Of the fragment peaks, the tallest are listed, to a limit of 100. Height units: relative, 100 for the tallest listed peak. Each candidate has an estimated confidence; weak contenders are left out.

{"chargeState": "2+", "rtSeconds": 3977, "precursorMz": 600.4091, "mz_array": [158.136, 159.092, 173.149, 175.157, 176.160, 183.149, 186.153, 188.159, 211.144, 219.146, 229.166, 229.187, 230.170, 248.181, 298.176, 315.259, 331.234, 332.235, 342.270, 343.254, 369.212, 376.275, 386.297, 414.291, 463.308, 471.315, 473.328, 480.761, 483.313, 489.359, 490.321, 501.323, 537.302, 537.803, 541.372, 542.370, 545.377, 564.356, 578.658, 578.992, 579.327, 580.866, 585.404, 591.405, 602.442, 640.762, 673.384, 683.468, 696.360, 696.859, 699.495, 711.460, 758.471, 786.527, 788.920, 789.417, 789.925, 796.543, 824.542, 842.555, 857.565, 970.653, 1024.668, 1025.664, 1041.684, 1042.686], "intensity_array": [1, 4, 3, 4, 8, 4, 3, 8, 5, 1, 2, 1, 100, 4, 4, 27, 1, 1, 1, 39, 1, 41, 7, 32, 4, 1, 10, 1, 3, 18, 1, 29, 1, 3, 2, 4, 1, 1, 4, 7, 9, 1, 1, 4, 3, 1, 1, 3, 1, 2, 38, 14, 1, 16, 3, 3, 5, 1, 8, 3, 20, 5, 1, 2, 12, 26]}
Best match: (tmt)-LASPLLK(tmt)
Confidence: 99%
Could also be: none found
PTMs: a TMT 6/10/11-plex tag on the N-terminus and a TMT 6/10/11-plex tag on K7 | Chemical formula: C51[13C]8H104N10[15N]2O13 | Monoisotopic mass: 1198.8055 Da | Precursor error: -1.5 ppm | Intensity explained: 74% | Cleavages seen: 6 of 6 | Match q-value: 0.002 | Taxon: Mus musculus | Measured neutral mass: 1198.804 Da | Order taken from the database: none
Annotated peaks: 376.275 [y1], 489.359 [y2], 602.442 [y3], 699.495 [y4], 786.527 [y5], 857.565 [y6], 343.254 [b1], 414.291 [b2], 501.323 [b3], 711.460 [b5], 824.542 [b6], 483.313 [b3-H2O], 315.259 [a1], 386.297 [a2], 473.328 [a3], 683.468 [a5], 796.543 [a6], 591.405 [precursor-H2O²⁺], 183.149 [internal PL-CO], 211.144 [internal PL], 298.176 [internal SPL], 369.212 [internal ASPL], 230.170 [intact tag]

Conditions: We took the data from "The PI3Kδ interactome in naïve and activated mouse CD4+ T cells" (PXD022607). Sample from Mus musculus. Recorded for this sample: material: CD4+ T cell blasts; extract: streptavidin affinity purification; mixed: p110δ-AviTag vs control pull-down, unstimulated vs TCR-stimulated. The proteins had been digested by trypsin. Run on Q Exactive Plus, fragmented with HCD.